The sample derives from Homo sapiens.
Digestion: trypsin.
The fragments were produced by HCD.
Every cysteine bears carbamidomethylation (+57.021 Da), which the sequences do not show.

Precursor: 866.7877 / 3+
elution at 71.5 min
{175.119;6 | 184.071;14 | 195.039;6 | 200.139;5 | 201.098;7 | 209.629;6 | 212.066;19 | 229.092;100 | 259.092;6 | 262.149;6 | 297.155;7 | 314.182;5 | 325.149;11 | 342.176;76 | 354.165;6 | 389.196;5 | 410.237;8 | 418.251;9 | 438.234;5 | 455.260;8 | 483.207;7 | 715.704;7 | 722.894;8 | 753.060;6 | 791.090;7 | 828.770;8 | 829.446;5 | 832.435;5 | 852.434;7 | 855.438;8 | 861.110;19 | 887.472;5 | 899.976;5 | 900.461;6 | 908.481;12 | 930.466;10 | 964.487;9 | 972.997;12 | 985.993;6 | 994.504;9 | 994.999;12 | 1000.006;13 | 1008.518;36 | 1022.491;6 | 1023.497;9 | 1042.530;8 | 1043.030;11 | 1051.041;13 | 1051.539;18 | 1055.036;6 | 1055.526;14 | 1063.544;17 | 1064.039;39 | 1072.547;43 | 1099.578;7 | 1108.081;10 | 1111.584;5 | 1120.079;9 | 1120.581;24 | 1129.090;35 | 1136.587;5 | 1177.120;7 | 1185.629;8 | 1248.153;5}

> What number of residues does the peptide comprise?
Peptide length = 22 residues.

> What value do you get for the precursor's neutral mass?
With 1.00728 as the proton mass, (m/z − 1.00728) × 3 = 2597.341 Da.

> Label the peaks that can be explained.
175.119 = y1 +R, 262.149 = y2 +S, 418.251 = y3 +R, 209.629 = y3²⁺, 389.196 = y6²⁺ +Q[+0.9840]TE, 722.894 = y12²⁺, 908.481 = y15²⁺ +LEE, 972.997 = y16²⁺ +E, 1008.518 = y17²⁺ +A, 1072.547 = y18²⁺ +Q, 1129.090 = y19²⁺ +L, 753.060 = y19³⁺, 1185.629 = y20²⁺ +L, 828.770 = y21³⁺ +N, 229.092 = b2 +NN, 342.176 = b3 +L, 455.260 = b4 +L, 964.487 = y16-NH3²⁺, 1000.006 = y17-NH3²⁺, 1063.544 = y18-H2O²⁺, 1064.039 = y18-NH3²⁺, 1120.079 = y19-H2O²⁺, 1120.581 = y19-NH3²⁺, 1177.120 = y20-NH3²⁺, 212.066 = b2-NH3, 325.149 = b3-NH3, 438.234 = b4-NH3, 201.098 = a2, 314.182 = a3, 861.110 = prec-NH3³⁺, 259.092 = EE internal

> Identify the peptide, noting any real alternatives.
NNLLQAELEELRAVVEQ[+0.9840]TERSR (98%)